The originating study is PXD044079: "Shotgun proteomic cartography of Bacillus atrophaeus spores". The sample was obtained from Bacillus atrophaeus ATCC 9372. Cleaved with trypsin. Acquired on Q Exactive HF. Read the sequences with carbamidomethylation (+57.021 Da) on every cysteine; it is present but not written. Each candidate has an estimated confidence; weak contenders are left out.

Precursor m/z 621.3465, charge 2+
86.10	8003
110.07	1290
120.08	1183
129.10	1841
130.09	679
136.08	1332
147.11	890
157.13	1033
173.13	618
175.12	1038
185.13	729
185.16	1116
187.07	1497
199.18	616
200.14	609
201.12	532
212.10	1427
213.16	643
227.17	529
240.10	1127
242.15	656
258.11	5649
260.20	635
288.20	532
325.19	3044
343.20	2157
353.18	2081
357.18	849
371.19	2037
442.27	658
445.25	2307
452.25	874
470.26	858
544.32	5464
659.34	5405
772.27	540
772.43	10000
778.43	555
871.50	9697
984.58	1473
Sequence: EGAIVIDVGVNR
P(correct): 0.99
Mods: none
Elemental formula: C53H92N16O18
Calculated monoisotopic mass: 1240.6776 Da
Error: +0.7 ppm
Bonds covered: 8 of 11
From protein: Bifunctional protein FolD (folD, A0ABN3ZBN6)
Precursor neutral mass: 1240.678 Da
Order taken from the database: E1-G2, G9-N11
Fragment matches:
  175.12 y(1) +R
  445.25 y(4) +GVN
  544.32 y(5) +V
  659.34 y(6) +D
  772.43 y(7) +I
  871.50 y(8) +V
  984.58 y(9) +I
  187.07 b(2) +EG
  258.11 b(3) +A
  371.19 b(4) +I
  470.26 b(5) +V
  240.10 b(3)-H2O
  353.18 b(4)-H2O
  452.25 b(5)-H2O
  343.20 a(4)
  442.27 a(5)
  157.13 internal AI-CO
  185.13 internal AI
  185.16 internal IV-CO
  213.16 internal IV
  242.15 internal GAI
  86.10 immonium L/I